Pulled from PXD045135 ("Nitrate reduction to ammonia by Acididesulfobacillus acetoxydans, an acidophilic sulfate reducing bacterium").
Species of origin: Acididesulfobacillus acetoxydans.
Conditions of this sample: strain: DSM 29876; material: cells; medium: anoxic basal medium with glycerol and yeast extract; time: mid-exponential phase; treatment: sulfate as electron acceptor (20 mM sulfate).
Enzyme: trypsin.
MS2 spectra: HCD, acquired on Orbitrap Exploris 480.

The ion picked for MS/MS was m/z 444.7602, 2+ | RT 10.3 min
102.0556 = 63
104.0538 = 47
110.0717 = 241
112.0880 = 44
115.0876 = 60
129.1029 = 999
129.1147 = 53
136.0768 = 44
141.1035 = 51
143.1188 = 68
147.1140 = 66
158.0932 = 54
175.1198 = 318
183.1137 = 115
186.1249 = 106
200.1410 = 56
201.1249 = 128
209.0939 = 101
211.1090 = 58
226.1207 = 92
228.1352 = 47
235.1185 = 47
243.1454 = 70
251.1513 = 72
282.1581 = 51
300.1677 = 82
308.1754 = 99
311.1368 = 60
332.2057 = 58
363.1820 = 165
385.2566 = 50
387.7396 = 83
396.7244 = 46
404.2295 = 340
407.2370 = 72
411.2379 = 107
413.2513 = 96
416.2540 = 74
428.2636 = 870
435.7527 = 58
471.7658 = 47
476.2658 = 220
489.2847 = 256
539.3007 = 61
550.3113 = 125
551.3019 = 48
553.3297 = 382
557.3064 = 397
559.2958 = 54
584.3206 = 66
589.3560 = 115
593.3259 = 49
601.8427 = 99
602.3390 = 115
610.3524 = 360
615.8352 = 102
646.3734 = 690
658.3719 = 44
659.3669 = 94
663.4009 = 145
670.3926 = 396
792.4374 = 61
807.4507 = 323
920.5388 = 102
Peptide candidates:
  GGKGLIGMR, high, 99%
Modifications: none | Precursor mass error: +5.3 ppm | Matched intensity: 24% | Cleavages seen: 7 of 8 | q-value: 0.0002 | Source protein: DNA gyrase subunit A (gyrA, A0A8S0Y1R4) | Location: 735-743 | Taxon: Acididesulfobacillus acetoxydans | Stretches of unproven order: G7-M8
Fragment annotation: y6 (646.37) | y1 (175.12) | y4 (476.27) | y3 (363.18) | y5 (589.36) | b5 (413.25) | b3-NH3 (226.12) | y7²⁺ (387.74) | b4 (300.17) | y8²⁺ (416.25) | b3 (243.15) | precursor-H2O²⁺ (435.75) | y1-NH3 (158.09) | imm(R) (129.11) | b4-H2O (282.16) | a5 (385.26) | imm(M) (104.05) | imm(R-NH3) (112.09)
Likely also present: INKGLHIEPGVR, 3+, precursor 444.93. Ions: b2 (228.14) | y4 (428.26) | y5 (557.31) | b6 (663.40) | y6 (670.39) | y7 (807.45) | y8 (920.54)